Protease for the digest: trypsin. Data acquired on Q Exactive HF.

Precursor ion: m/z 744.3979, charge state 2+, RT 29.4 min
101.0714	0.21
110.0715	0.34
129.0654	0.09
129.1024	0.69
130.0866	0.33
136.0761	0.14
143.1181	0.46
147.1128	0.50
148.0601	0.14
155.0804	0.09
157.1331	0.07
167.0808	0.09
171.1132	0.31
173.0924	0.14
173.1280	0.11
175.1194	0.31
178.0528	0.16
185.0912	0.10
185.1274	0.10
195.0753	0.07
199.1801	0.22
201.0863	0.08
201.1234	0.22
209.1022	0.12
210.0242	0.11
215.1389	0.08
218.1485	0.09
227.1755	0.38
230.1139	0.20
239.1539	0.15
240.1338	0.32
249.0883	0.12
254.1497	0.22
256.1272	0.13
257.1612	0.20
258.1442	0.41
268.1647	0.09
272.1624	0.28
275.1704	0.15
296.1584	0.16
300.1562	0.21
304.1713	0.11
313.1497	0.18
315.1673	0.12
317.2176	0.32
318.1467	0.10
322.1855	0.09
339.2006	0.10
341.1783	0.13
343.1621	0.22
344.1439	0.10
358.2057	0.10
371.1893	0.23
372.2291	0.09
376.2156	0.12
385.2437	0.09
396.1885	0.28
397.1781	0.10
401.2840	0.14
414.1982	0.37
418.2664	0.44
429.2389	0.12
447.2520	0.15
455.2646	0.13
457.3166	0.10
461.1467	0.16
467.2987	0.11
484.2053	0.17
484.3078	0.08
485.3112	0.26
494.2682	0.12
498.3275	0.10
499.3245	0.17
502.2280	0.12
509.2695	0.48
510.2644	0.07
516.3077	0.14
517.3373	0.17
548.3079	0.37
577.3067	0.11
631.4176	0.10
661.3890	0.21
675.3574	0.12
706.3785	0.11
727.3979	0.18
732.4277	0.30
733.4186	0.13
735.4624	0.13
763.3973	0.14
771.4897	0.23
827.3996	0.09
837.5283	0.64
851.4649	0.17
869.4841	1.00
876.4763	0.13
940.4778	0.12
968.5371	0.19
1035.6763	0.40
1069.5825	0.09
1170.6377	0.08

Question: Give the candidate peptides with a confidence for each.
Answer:
- GLM(+15.99)TTVHAITATQK [0.99]

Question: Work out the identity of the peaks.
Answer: {"immonium Q": 101.0714, "immonium H": 110.0715, "y1-H2O": 129.1024, "y1-NH3": 130.0866, "a2": 143.1181, "y1": 147.1128, "b2": 171.1132, "b3-CH4SO": 254.1497, "y2-H2O": 257.1612, "y2-NH3": 258.1442, "y2": 275.1704, "b3": 318.1467, "internal HAI": 322.1855, "y3-H2O": 358.2057, "y3": 376.2156, "y4-H2O": 429.2389, "y4": 447.2520, "b5-H2O": 502.2280, "y5": 548.3079, "y11-NH3^2+": 577.3067, "y6": 661.3890, "y7": 732.4277, "b8": 827.3996, "y8-H2O": 851.4649, "y8": 869.4841, "b9": 940.4778, "y9": 968.5371, "y10": 1069.5825, "y11": 1170.6377}

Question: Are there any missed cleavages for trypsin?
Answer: It has none.

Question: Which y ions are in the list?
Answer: y1, y2, y3, y4, y5, y6, y7, y8, y9, y10 and y11.

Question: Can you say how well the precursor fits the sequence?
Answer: By calculation the m/z is 744.3980, which means an error of -0.1 ppm.